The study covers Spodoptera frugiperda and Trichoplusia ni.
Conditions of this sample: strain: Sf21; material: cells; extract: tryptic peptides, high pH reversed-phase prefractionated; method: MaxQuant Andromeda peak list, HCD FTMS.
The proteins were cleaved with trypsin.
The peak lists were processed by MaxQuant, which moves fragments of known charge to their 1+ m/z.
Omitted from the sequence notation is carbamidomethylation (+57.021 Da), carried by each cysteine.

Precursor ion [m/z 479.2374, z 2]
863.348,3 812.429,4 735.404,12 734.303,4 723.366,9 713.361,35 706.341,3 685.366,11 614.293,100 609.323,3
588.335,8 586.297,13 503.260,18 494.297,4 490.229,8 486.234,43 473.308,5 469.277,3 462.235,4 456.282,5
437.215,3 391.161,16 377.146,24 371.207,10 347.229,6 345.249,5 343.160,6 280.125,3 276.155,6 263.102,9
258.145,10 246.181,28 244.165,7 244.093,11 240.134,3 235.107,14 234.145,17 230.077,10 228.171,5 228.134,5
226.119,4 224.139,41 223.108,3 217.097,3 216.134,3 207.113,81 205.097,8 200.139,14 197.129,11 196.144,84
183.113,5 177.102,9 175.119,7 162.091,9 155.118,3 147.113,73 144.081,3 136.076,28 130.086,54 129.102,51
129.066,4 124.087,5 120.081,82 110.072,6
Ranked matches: {"SFNDFISK": "99%"}
PTMs: none | Monoisotopic mass: 956.4603 Da | Share of listed intensity explained: 40% | Bond coverage: 6 of 7 | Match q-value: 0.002 | Observed mass: 956.460 Da | Order taken from the database: S1-F2
Ions assigned: 120.081 (F immonium), 129.102 (y1-H2O), 130.086 (y1-NH3), 147.113 (y1), 207.113 (a2), 216.134 (y2-H2O), 217.097 (b2-H2O), 234.145 (y2), 235.107 (b2), 347.229 (y3), 377.146 (internal FND), 490.229 (internal NDFI), 494.297 (y4), 609.323 (y5), 706.341 (y6-NH3), 723.366 (y6)